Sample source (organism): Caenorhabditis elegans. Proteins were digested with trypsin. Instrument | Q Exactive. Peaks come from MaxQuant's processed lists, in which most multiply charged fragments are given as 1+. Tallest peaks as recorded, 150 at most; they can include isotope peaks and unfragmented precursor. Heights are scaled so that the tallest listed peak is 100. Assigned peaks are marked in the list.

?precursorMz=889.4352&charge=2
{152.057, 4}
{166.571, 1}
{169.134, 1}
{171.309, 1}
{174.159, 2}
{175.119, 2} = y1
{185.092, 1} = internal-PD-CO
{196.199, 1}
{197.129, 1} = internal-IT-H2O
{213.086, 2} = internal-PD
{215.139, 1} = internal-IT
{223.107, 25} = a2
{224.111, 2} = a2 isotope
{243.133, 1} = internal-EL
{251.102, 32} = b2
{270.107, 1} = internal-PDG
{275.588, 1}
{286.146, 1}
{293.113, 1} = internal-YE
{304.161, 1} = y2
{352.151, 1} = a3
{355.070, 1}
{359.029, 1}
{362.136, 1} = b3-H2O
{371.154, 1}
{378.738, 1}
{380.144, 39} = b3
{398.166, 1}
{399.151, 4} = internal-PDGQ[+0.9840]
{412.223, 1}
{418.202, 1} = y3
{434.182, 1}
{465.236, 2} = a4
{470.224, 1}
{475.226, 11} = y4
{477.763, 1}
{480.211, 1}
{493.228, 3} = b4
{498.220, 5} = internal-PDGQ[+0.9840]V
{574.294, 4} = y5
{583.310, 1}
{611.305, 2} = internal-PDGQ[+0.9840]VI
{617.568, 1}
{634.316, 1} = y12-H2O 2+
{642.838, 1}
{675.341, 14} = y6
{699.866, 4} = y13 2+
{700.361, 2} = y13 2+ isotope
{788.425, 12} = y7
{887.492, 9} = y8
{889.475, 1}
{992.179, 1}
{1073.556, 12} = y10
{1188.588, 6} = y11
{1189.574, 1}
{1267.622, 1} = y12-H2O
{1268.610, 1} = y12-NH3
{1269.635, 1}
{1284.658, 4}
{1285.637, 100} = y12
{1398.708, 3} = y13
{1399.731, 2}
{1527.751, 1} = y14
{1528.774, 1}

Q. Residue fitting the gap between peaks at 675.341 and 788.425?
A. Observed difference: 113.084. Matching residue: leucine or isoleucine (L/I). Residue mass: 113.084.

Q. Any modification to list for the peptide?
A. Yes, the peptide has deamidation on Q8.

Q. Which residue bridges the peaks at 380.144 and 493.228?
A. The distance between the peaks is 113.084, which fits the residue mass of leucine or isoleucine (L/I), 113.084.

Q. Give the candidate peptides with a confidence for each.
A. SYELPDGQ[+0.9840]VITVGNER
Probability correct: 98%
Other contenders: none close

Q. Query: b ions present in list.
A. b2, b3 and b4.